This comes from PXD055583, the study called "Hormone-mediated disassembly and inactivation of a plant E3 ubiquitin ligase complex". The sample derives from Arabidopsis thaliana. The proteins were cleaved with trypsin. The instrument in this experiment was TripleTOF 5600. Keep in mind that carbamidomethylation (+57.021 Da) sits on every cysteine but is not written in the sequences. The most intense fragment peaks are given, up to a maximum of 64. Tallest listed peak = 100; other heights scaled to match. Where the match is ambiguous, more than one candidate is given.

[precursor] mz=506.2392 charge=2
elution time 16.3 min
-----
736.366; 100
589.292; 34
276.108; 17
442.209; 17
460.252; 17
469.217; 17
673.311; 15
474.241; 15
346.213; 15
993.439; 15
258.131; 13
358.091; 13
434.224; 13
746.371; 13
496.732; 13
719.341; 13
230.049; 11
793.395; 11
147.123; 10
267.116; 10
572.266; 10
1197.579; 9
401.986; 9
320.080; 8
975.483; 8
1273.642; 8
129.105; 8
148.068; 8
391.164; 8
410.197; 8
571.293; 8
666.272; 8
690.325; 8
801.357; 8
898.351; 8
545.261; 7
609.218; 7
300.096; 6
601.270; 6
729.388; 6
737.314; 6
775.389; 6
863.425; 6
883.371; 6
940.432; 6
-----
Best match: AGM[Oxidation]FENAQK (prob. 0.99)
PTMs: oxidation on M3
Calculated mass: 1010.4491 Da
Precursor mass error: +14.5 ppm
Share of listed intensity explained: 46%
Bonds covered: 6 of 8
Measured neutral mass: 1010.464 Da
Order taken from the database: A7-K9
Ion assignments:
-----
736.366; 100 [y6]
589.292; 34 [y5]
276.108; 17 [b3]
442.209; 17 [y7^2+]
460.252; 17 [y4]
469.217; 17 [n/a]
673.311; 15 [n/a]
474.241; 15 [n/a]
346.213; 15 [y3]
993.439; 15 [n/a]
258.131; 13 [n/a]
358.091; 13 [n/a]
434.224; 13 [n/a]
746.371; 13 [n/a]
496.732; 13 [n/a]
719.341; 13 [y6-NH3]
230.049; 11 [n/a]
793.395; 11 [n/a]
147.123; 10 [n/a]
267.116; 10 [n/a]
572.266; 10 [y5-NH3]
1197.579; 9 [n/a]
401.986; 9 [n/a]
320.080; 8 [n/a]
975.483; 8 [n/a]
1273.642; 8 [n/a]
129.105; 8 [n/a]
148.068; 8 [n/a]
391.164; 8 [int FEN]
410.197; 8 [n/a]
571.293; 8 [y5-H2O]
666.272; 8 [b6]
690.325; 8 [n/a]
801.357; 8 [b8-CH4SO]
898.351; 8 [n/a]
545.261; 7 [n/a]
609.218; 7 [n/a]
300.096; 6 [n/a]
601.270; 6 [n/a]
729.388; 6 [n/a]
737.314; 6 [n/a]
775.389; 6 [n/a]
863.425; 6 [n/a]
883.371; 6 [n/a]
940.432; 6 [y8]
-----